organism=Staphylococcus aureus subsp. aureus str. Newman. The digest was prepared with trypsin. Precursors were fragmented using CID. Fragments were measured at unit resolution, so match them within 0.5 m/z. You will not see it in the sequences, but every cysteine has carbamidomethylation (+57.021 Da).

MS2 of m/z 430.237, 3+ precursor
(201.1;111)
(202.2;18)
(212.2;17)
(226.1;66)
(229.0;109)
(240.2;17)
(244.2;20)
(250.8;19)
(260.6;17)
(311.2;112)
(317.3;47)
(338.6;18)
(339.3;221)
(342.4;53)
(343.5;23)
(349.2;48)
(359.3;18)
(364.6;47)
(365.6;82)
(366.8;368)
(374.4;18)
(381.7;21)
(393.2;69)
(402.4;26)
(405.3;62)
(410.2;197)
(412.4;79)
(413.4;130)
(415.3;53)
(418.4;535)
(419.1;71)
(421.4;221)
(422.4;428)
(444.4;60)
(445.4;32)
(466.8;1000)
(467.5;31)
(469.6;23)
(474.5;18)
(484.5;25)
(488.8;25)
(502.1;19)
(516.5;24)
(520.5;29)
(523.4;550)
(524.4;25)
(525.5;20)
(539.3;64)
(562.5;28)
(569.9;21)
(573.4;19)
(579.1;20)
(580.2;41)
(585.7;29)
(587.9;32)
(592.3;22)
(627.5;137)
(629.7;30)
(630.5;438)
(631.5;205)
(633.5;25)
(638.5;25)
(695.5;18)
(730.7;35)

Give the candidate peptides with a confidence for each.
- ENLAEVLDK[+8.0142]HL (almost certain, 99%)

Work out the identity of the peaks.
226.1 [b2-H2O], 317.3 [y5++], 339.3 [b3-H2O], 366.8 [y6++], 405.3 [y3], 410.2 [b4-H2O], 422.4 [y7-H2O++], 466.8 [y8++], 523.4 [y9++], 633.5 [y5]

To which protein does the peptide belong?
Thioredoxin (trxA, P0A0K6), residues 94 to 104 (shared; other genes: 1).